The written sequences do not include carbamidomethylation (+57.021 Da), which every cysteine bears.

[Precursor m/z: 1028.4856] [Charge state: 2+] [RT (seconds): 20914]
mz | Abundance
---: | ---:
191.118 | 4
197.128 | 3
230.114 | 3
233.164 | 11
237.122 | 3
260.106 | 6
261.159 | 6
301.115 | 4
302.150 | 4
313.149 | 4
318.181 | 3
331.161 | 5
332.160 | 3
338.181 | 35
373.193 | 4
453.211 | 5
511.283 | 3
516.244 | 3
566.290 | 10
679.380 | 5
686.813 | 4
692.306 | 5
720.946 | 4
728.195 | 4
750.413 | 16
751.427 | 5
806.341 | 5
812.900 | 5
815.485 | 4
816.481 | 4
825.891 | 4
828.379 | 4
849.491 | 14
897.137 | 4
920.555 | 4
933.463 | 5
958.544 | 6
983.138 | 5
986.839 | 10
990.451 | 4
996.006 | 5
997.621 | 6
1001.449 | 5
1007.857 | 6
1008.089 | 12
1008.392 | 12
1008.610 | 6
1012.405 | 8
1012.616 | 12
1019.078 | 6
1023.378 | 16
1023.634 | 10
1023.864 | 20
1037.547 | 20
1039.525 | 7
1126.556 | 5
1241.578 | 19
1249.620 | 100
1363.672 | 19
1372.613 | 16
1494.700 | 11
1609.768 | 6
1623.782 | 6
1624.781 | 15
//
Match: FIGENMNPDGMVALLDYR via the M+1 peak, probability 90%
Monoisotopic mass: 2053.9601 Da | Backbone bonds with an ion: 12 of 17 | From protein: Translationally-controlled tumor protein (TPT1, P13693) | Protein positions: 135-152 | Species: Homo sapiens | Observed mass: 2054.957 Da (M+1 peak) | Order not shown by the fragments: F1-I2, E4-N5, P8-D9, G10-M11, Y17-R18
Peaks accounted for: 233.16 -> a2; 261.16 -> b2; 301.12 -> int(GEN); 302.15 -> int(MVA); 318.18 -> b3; 338.18 -> y2; 453.21 -> y3; 566.29 -> y4; 679.38 -> y5; 692.31 -> b6; 750.41 -> y6; 806.34 -> b7; 849.49 -> y7; 1037.55 -> y9; 1249.62 -> y11; 1363.67 -> y12; 1494.70 -> y13

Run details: The sample derives from Homo sapiens. Fragmentation technique: HCD.